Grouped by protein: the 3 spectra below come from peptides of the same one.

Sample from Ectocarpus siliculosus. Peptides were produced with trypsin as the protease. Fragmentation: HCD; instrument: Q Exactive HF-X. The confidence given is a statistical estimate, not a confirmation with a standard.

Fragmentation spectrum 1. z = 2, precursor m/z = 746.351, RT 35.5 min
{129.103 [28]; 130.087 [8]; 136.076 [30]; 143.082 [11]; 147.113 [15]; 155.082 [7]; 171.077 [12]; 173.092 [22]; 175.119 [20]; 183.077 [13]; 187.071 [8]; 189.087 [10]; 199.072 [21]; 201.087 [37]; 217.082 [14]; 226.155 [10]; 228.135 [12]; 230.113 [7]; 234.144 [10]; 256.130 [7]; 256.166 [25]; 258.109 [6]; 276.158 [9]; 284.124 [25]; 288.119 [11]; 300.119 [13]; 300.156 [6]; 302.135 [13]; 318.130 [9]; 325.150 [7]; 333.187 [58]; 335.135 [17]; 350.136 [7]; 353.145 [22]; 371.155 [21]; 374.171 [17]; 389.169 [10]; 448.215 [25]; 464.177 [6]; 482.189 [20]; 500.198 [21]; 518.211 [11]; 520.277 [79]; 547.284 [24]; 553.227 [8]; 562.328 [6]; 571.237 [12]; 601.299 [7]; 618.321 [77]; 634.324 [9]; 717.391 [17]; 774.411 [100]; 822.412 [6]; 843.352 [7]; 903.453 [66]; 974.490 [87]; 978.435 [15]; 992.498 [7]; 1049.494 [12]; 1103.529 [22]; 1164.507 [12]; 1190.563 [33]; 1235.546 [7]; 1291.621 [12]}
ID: EATSEAEGVAVDGTR
Estimated confidence: 99%
Fragment matches: 774.411 y8, 974.490 y10, 618.321 y6, 903.453 y9, 333.187 y3, 201.087 b2, 1190.563 y12, 448.215 y4, 284.124 b3-H2O, 547.284 y5, 1103.529 y11, 173.092 a2, 199.072 SE-H2O internal, 371.155 b4-H2O, 500.198 b5-H2O, 175.119 y1, 717.391 y7, 217.082 SE internal, 302.135 b3, 300.119 TSE-H2O internal, 183.077 b2-H2O, 571.237 b6-H2O, 171.077 TS-H2O internal, 1291.621 y13, 228.135 GVA internal, 288.119 SEA internal, 518.211 b5, 389.169 b4, 189.087 TS internal, 318.130 TSE internal, 187.071 EG internal, 601.299 y6-NH3, 258.109 AEG internal

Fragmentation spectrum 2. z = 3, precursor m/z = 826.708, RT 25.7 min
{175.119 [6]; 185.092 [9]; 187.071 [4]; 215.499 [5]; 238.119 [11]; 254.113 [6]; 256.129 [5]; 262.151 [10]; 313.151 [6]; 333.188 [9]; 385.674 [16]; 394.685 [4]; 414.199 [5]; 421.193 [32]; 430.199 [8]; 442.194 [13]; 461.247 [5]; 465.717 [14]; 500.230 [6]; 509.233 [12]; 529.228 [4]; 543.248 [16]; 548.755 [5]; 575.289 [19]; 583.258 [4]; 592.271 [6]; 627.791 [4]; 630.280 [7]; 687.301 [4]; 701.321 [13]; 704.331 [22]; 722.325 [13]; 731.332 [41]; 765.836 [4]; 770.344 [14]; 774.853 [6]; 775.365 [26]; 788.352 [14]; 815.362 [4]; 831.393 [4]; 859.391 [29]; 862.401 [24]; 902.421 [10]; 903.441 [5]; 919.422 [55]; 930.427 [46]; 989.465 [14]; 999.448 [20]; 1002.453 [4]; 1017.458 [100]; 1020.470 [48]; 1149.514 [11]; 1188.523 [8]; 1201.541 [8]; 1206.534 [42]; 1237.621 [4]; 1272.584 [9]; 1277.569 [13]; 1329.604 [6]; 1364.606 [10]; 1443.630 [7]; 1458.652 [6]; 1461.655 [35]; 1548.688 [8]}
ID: RAEADSASAASPSAGETGSAENQASR
Estimated confidence: 99%
Fragment matches: 1017.458 b11, 919.422 y9, 1020.470 y10, 930.427 b10, 1206.534 y12, 731.332 y15 2+, 1461.655 y15, 421.193 b9-H2O 2+, 859.391 b9, 775.365 y7, 862.401 y8, 704.331 y6, 999.448 b11-H2O, 575.289 y5, 543.248 b5, 385.674 b8-H2O 2+, 788.352 b8, 465.717 b10 2+, 989.465 a11, 770.344 b8-H2O, 722.325 y15-H2O 2+, 701.321 b7, 442.194 PSAGE internal, 1277.569 y13, 509.233 b11 2+, 238.119 ASP-H2O internal, 1149.514 y11, 1364.606 y14, 262.151 y2, 185.092 SP internal, 1272.584 b14, 333.188 y3, 430.199 b9 2+, 1201.541 b13, 1188.523 y12-H2O, 1548.688 y16, 630.280 b6, 175.119 y1, 313.151 PSAG internal, 592.271 b13-H2O 2+, 1458.652 b16, 500.230 b11-H2O 2+, 774.853 y16 2+, 1329.604 b15, 461.247 y4, 256.129 ASP internal, 548.755 b12-H2O 2+, 187.071 AD internal, 831.393 a9, 765.836 y16-H2O 2+, 627.791 b14-H2O 2+, 687.301 y6-NH3, 394.685 b8 2+, 1002.453 y10-H2O

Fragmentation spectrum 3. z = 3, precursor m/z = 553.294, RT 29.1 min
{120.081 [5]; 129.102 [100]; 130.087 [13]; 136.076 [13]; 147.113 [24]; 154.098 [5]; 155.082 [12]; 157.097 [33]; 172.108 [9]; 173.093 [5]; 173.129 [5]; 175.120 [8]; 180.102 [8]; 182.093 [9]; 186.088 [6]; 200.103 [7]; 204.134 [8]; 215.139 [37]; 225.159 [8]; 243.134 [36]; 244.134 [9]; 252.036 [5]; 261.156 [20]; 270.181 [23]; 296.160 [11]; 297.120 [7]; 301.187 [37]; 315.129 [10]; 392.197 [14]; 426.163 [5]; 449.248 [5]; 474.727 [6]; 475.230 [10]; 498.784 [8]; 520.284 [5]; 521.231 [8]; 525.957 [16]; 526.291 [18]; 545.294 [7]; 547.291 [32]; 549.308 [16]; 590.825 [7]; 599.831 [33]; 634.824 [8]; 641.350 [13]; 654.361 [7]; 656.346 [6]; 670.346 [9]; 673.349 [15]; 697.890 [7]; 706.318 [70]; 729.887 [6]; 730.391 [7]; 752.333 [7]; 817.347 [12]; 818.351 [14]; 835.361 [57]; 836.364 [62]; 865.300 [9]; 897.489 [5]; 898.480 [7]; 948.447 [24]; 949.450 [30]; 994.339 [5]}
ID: QALM[Oxidation]TTVSRPANAPGK
Estimated confidence: 99%
Fragment matches: 129.102 y1-H2O, 301.187 y3, 599.831 y12 2+, 547.291 prec-H2O 3+, 147.113 y1, 549.308 y11 2+, 673.349 y13 2+, 641.350 y13-CH4SO 2+, 130.087 y1-NH3, 296.160 b3-NH3, 182.093 b2-H2O, 172.108 a2, 670.346 b13-H2O 2+, 498.784 y10 2+, 204.134 y2, 634.824 b12-H2O 2+, 200.103 b2, 697.890 y14-CH4SO 2+, 590.825 y12-H2O 2+, 654.361 y7, 730.391 y14 2+ iso1, 729.887 y14 2+, 449.248 y9 2+, 897.489 y9
Likely also present: GVIEGQEMNK (2+), giving 157.097 b2, 261.156 y2, 270.181 b3, 392.197 y3, 706.318 y6, 835.361 y7, 948.447 y8

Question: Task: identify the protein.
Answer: Uncharacterized protein (Esi_0179_0035, D7FND7).

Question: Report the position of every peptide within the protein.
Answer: EATSEAEGVAVDGTR (76-90), QALMTTVSRPANAPGK (111-126), RAEADSASAASPSAGETGSAENQASR (225-250).

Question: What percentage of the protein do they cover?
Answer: 57 of the 709 residues, or 8%.